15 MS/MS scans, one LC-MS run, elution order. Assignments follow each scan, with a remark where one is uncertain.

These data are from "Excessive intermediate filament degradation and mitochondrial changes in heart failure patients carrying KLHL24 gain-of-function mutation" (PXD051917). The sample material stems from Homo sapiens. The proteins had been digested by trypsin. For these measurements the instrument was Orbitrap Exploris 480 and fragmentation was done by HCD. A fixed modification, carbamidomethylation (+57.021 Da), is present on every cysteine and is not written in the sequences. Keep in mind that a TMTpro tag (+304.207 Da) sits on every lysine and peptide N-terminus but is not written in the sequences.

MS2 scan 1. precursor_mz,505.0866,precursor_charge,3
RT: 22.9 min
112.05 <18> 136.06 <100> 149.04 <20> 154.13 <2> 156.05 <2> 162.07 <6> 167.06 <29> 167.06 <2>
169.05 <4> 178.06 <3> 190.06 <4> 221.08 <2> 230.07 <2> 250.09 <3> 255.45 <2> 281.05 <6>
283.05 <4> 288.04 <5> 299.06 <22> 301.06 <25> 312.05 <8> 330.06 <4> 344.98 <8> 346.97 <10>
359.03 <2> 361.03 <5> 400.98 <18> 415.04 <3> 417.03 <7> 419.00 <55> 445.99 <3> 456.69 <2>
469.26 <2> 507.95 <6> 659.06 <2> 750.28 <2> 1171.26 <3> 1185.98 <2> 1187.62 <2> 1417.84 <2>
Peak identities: none made
Proposed peptides: none found
Precursor neutral mass: 1512.238 Da

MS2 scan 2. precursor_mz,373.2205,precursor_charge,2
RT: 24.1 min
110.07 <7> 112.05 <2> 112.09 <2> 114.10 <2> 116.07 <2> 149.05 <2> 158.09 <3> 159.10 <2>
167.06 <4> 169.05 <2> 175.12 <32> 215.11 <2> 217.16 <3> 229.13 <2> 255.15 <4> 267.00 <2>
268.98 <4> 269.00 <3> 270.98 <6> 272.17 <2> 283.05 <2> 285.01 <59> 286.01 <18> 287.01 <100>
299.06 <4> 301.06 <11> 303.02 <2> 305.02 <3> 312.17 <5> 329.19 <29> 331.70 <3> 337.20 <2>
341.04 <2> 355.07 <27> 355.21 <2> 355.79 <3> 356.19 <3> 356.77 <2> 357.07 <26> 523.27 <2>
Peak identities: none made
Proposed peptides: not identified
Precursor neutral mass: 744.426 Da

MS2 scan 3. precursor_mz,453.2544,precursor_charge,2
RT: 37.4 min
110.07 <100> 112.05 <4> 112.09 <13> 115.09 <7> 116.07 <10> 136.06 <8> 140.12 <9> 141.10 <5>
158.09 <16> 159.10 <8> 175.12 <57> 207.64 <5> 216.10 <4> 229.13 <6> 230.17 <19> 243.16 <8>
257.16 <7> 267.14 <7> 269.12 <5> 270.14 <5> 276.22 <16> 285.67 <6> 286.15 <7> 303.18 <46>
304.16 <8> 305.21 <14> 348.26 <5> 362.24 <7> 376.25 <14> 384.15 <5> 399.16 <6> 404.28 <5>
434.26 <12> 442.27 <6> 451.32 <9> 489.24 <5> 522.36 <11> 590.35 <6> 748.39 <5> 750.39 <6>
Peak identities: none made
Proposed peptides: no peptide assigned
Precursor neutral mass: 904.494 Da

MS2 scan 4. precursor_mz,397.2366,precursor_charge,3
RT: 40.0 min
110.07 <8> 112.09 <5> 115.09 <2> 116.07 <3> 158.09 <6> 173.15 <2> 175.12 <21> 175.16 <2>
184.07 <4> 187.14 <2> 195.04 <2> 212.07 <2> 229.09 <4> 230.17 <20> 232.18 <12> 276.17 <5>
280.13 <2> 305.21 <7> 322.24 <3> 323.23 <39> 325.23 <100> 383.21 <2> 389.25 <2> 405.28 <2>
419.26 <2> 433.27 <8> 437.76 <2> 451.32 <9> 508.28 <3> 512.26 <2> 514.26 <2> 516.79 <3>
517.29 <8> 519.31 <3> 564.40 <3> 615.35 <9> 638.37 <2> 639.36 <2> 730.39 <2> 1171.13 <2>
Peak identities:
m/z 112.09: imm(R-NH3)
m/z 158.09: y1-NH3
m/z 175.12: y1
m/z 305.21: cleaved tag
m/z 389.25: y3
m/z 419.26: b1
m/z 615.35: y5
Proposed peptides:
- NRPETIR (favoured)
Precursor neutral mass: 1188.688 Da

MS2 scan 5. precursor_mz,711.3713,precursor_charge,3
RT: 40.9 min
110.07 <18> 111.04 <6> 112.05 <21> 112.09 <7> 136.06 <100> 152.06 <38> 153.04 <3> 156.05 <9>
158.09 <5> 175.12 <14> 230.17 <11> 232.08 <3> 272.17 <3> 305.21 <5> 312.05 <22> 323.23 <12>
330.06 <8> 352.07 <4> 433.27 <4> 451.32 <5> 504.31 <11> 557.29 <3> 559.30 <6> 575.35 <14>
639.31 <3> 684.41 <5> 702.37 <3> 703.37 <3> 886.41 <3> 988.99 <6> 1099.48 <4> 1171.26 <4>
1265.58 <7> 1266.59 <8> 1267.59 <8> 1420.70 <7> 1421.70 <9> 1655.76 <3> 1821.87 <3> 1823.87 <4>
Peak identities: none made
Proposed peptides: not identified
Precursor neutral mass: 2131.092 Da

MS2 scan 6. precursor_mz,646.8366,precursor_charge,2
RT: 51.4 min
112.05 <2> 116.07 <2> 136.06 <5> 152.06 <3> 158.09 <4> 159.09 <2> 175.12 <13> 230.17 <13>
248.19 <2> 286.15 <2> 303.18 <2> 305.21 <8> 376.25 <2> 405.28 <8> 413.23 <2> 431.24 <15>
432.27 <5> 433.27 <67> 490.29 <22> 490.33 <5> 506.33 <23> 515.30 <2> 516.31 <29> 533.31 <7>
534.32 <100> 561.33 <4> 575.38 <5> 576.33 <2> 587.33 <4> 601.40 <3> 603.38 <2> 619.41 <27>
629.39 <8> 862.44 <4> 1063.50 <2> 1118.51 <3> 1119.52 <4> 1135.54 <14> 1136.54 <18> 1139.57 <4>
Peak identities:
m/z 158.09: y1-NH3
m/z 159.09: imm(W)
m/z 175.12: y1
m/z 286.15: y2-NH3
m/z 303.18: y2
m/z 305.21: cleaved tag
m/z 405.28: a1
m/z 413.23: y3-H2O
m/z 431.24: y3
m/z 433.27: b1
m/z 561.33: b2
m/z 862.44: b4
Proposed peptides:
- QQWDQQR (favoured)
Precursor neutral mass: 1291.659 Da

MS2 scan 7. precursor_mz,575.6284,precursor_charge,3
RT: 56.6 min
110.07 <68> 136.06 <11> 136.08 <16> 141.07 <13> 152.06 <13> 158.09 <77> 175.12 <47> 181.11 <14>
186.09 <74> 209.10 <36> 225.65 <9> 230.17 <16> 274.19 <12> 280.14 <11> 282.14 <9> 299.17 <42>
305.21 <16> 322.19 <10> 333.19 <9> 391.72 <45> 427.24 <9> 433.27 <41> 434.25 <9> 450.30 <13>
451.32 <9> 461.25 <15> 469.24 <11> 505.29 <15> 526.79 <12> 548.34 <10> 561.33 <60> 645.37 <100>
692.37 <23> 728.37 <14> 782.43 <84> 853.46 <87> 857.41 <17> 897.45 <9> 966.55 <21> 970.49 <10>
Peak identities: none made
Proposed peptides: none found
Precursor neutral mass: 1723.863 Da

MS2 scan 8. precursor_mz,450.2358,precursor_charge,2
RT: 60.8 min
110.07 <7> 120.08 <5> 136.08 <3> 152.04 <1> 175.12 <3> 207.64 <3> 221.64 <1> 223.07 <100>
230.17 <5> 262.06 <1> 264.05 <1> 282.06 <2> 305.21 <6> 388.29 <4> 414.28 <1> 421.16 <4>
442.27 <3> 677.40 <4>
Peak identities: none made
Proposed peptides: none found
Precursor neutral mass: 898.457 Da

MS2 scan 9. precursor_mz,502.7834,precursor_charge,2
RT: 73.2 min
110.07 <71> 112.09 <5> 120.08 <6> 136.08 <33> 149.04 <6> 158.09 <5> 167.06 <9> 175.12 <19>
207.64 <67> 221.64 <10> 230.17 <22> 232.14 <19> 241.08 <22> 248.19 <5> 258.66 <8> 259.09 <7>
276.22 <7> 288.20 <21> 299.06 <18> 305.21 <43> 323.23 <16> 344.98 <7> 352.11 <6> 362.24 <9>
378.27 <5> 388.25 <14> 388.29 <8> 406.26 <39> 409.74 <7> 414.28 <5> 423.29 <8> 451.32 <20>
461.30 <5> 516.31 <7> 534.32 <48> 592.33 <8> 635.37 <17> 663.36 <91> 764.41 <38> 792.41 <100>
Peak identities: none made
Proposed peptides: none found
Precursor neutral mass: 1003.552 Da

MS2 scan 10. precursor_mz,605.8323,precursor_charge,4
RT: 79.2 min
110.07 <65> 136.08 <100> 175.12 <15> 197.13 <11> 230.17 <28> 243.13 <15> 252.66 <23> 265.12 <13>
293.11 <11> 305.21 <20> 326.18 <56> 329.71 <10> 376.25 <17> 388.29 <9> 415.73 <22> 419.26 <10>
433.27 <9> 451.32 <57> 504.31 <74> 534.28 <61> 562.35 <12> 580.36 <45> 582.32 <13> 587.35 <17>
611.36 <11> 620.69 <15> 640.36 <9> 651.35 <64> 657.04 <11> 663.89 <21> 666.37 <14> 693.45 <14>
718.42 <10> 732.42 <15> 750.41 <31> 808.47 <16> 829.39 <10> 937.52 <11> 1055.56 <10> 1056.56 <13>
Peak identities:
m/z 110.07: imm(H)
m/z 136.08: imm(Y)
m/z 243.13: y2-H2O
m/z 305.21: cleaved tag
m/z 419.26: b2
m/z 534.28: b3
m/z 620.69: b12+++
m/z 640.36: b7++
m/z 666.37: b13+++
m/z 732.42: int(DPSK)
Proposed peptides:
- GGDPSKEPERVVHYEI (uncertain)
Precursor neutral mass: 2419.300 Da
Looks chimeric with: AQM[+15.9949]VQEDLEK, charge 3, m/z 605.66; its peaks: y1 451.32, b2 504.31, y2 580.36, b3 651.35, y3 693.45, b4 750.41, y4 808.47, y5 937.52

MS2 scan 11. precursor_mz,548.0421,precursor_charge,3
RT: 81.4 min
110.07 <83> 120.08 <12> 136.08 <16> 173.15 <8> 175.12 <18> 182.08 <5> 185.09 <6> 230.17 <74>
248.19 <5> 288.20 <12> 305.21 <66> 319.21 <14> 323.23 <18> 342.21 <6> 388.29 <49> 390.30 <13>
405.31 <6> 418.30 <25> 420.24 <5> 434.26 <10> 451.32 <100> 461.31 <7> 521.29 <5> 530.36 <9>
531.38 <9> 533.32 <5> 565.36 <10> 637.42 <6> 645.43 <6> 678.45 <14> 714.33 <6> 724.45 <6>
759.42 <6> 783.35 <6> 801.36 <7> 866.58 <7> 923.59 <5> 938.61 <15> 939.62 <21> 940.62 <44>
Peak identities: none made
Proposed peptides: none found
Precursor neutral mass: 1641.104 Da

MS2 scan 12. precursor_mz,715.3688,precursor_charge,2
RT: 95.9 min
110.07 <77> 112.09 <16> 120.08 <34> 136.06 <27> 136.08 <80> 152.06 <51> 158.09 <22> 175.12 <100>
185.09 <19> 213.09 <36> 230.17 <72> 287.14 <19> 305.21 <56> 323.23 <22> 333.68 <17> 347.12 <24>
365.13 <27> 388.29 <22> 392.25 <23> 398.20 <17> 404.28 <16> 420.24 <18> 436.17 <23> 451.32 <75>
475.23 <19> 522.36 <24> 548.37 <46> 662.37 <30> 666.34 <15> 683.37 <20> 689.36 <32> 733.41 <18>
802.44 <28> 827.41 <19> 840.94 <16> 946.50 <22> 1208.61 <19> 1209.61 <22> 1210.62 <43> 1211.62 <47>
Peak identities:
m/z 112.09: imm(R-NH3)
m/z 120.08: imm(F)
m/z 158.09: y1-NH3
m/z 175.12: y1
m/z 305.21: cleaved tag
m/z 392.25: a1
m/z 420.24: b1
m/z 662.37: b3
m/z 683.37: p-CH4SO++
m/z 733.41: b4
m/z 946.50: y8-CH4SO
Proposed peptides:
- DLEALM[+15.9949]FDR (uncertain)
Precursor neutral mass: 1428.723 Da

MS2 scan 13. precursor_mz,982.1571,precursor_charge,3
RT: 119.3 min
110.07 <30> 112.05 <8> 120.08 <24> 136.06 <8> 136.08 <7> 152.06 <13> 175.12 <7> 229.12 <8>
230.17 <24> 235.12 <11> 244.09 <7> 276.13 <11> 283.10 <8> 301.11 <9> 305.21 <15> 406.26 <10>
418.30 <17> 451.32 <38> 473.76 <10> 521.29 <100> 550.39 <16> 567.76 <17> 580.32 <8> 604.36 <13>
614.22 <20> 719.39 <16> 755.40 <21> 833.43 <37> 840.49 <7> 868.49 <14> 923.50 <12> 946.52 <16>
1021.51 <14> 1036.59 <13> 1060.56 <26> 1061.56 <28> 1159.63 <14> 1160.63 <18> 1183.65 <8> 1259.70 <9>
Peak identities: none made
Proposed peptides: none found
Precursor neutral mass: 2943.449 Da

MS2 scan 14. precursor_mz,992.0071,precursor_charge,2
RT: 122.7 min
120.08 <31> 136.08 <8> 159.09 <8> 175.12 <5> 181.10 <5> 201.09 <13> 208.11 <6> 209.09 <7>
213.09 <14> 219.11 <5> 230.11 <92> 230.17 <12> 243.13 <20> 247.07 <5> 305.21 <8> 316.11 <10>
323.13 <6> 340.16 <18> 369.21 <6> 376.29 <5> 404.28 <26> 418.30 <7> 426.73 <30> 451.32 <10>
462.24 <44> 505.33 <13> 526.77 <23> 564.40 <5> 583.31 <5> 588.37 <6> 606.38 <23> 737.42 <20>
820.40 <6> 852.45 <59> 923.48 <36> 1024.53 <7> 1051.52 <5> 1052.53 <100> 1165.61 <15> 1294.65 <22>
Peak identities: none made
Proposed peptides: not identified
Precursor neutral mass: 1982.000 Da

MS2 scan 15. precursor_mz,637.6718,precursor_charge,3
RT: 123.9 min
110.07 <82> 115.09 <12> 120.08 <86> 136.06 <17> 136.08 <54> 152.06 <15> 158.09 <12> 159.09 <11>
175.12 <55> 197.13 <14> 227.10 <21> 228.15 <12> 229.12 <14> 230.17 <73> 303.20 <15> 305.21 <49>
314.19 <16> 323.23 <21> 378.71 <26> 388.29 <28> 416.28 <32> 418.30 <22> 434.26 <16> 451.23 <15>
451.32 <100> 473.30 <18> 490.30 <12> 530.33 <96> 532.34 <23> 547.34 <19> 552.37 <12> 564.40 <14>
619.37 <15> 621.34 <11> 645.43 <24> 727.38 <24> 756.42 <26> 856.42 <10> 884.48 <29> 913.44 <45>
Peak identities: none made
Proposed peptides: unknown
Precursor neutral mass: 1909.994 Da